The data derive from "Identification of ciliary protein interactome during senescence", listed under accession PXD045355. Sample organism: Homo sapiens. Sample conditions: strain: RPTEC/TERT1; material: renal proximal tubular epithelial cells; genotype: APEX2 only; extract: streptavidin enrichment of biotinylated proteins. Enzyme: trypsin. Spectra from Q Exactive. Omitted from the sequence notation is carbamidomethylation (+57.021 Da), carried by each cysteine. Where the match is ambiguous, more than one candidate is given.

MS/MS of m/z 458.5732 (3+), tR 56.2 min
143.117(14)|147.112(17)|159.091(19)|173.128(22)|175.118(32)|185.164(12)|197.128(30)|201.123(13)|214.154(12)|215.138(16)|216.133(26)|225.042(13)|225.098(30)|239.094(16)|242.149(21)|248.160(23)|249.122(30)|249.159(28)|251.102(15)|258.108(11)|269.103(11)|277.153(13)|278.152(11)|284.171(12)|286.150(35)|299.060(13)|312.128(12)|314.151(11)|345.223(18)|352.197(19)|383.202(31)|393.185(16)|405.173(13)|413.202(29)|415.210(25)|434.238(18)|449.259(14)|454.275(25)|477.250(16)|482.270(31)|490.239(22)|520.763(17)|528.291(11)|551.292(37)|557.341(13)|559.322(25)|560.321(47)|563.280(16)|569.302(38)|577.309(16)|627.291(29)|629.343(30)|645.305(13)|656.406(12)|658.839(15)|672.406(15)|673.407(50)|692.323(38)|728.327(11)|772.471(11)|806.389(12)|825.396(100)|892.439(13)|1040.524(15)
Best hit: REPVSLEEWTK - secure, 99%
Modified residues: none | Precursor error: -0.7 ppm | Bonds covered: 9 of 10 | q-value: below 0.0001 | Order taken from the database: R1-E2
Peaks accounted for:
692.323,y(5)
569.302,b(5)
551.292,b(5)-H2O
286.150,b(2)
482.270,b(4)
383.202,b(3)
413.202,EPVS internal
454.275,a(4)
248.160,y(2)
159.091,immonium W
434.238,y(3)
147.112,y(1)
563.280,y(4)
892.439,y(7)